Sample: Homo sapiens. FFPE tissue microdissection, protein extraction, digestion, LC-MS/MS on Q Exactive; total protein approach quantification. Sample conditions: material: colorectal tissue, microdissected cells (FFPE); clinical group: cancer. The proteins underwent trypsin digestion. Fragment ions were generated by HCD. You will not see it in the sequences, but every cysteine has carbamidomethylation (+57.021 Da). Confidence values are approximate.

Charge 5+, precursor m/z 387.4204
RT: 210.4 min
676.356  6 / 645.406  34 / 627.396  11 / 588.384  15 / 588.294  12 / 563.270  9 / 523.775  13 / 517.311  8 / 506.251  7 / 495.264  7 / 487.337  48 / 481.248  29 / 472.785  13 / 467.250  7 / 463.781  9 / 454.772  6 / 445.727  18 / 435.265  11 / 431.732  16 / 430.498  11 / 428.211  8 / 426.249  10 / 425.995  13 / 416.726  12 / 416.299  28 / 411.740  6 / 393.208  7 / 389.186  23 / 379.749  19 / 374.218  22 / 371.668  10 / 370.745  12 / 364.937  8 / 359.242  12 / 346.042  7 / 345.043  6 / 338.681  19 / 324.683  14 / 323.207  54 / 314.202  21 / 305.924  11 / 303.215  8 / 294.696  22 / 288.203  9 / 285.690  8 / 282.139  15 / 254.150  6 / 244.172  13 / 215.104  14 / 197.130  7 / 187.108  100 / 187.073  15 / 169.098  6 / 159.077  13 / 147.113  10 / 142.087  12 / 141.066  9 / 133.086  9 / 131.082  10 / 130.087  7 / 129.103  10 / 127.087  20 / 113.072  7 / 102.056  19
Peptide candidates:
#1 DVGPHRDLVGELGTALRK [0.99]
Modifications: none
Chemical formula: C83H141N27O26
Precursor mass error: +5.9 ppm
Cleavages seen: 12 of 17
Organism: Homo sapiens
Measured neutral mass: 1932.066 Da
Residues the ladder does not order: D1-V2, G3-D7
Fragment ions: 102.06 (imm. E); 129.10 (y1-H2O); 130.09 (y1-NH3); 131.08 (GT-CO internal); 141.07 (GT-H2O internal); 147.11 (y1); 159.08 (GT internal); 187.07 (GE internal); 187.11 (a2); 215.10 (b2); 244.17 (y4++); 254.15 (VGP internal); 285.69 (y5-H2O++); 294.70 (y5++); 303.22 (y2); 314.20 (y6-H2O++); 323.21 (y6++); 370.75 (y7-H2O++); 379.75 (y7++); 389.19 (b7++); 416.30 (y3); 435.27 (y8-H2O++); 445.73 (b8++); 463.78 (y9-H2O++); 472.79 (y9++); 487.34 (y4); 495.26 (b9++); 506.25 (PHRD internal); 523.78 (b10++); 588.29 (b11++); 588.38 (y5); 627.40 (y6-H2O); 645.41 (y6)